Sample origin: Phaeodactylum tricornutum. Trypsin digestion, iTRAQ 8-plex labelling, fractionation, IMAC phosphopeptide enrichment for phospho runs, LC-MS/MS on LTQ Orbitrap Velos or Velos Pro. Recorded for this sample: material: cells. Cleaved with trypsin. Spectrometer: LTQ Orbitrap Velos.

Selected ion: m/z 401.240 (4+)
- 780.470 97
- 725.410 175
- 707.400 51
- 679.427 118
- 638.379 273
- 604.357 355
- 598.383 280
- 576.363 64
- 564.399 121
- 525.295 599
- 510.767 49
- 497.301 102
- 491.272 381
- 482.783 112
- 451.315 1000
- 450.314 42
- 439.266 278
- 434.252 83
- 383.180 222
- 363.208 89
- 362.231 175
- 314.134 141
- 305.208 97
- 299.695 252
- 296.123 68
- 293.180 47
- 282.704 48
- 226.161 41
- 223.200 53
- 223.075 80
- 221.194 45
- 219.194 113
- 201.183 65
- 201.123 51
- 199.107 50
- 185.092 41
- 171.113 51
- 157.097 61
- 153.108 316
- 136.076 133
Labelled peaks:
451.315 → y1
226.161 → y1^2
564.399 → y2
282.704 → y2^2
679.427 → y3
780.470 → y4
439.266 → y5^2
482.783 → y6^2
362.231 → b1
525.295 → b2
638.379 → b3
725.410 → b4
707.400 → b4-H2O
497.301 → a2
157.097 → int(SP-CO)
171.113 → int(PT-CO)
185.092 → int(SP)
199.107 → int(PT)
201.123 → int(IS)
296.123 → int(PTD-H2O)
314.134 → int(PTD)
136.076 → imm Y
Putative peptide: [iTRAQ8plex]-GYISPTDLK[iTRAQ8plex]
Probability correct: 99%
Modifications: an iTRAQ 8-plex tag on the N-terminus and an iTRAQ 8-plex tag on K9
Theoretical neutral mass: 1600.9286 Da
Matched intensity: 59%
Cleavages seen: 8 of 8
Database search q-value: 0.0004
Measured neutral mass: 1600.931 Da